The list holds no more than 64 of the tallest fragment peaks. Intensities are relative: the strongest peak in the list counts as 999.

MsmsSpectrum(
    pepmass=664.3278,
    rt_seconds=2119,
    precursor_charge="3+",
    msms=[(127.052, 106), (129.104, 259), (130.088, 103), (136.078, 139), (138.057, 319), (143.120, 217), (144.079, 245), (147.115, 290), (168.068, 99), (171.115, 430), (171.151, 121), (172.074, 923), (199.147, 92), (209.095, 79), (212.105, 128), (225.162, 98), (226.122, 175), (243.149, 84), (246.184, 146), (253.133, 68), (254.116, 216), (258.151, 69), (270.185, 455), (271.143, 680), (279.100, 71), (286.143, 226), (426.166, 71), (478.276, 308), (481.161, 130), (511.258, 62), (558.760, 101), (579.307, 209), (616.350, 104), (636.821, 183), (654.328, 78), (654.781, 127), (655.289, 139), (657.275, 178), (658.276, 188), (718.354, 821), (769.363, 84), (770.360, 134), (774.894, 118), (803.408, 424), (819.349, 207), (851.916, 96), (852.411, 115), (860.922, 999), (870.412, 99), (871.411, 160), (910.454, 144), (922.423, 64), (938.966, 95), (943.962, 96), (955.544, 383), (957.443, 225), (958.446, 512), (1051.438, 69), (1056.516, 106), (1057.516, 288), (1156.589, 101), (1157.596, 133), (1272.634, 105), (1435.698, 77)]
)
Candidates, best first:
* NGVDGIYDSDPNKNANAVK | 0.99
Modified residues: none; Monoisotopic mass: 1989.9392 Da; Cleavages seen: 12 of 18; Observed mass: 1989.962 Da; Stretches of unproven order: S9-D10, P11-K13, N14-A17
Peak annotations: 147.115 [y(1)], 246.184 [y(2)], 616.350 [y(6)], 955.544 [y(9)], 478.276 [y(9)++], 1157.596 [y(11)], 579.307 [y(11)++], 1272.634 [y(12)], 636.821 [y(12)++], 1435.698 [y(13)], 718.354 [y(13)++], 774.894 [y(14)++], 803.408 [y(15)++], 860.922 [y(16)++], 910.454 [y(17)++], 938.966 [y(18)++], 172.074 [b(2)], 271.143 [b(3)], 129.104 [y(1)-H2O], 130.088 [y(1)-NH3], 851.916 [y(16)-H2O++], 852.411 [y(16)-NH3++], 253.133 [b(3)-H2O], 254.116 [b(3)-NH3], 426.166 [b(5)-NH3], 144.079 [a(2)], 243.149 [a(3)], 143.120 [GI-CO internal], 171.115 [GI internal], 212.105 [PN internal], 279.100 [YD internal], 286.143 [DGI internal], 481.161 [YDSD internal], 136.078 [Y immonium]

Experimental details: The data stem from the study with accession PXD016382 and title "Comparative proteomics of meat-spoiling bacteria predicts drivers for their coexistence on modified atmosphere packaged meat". The sample: material: bacterial cells; medium: meat simulation medium; time: exponential growth phase. Digested with trypsin. Fragment spectra were generated by HCD and measured on Q Exactive HF-X.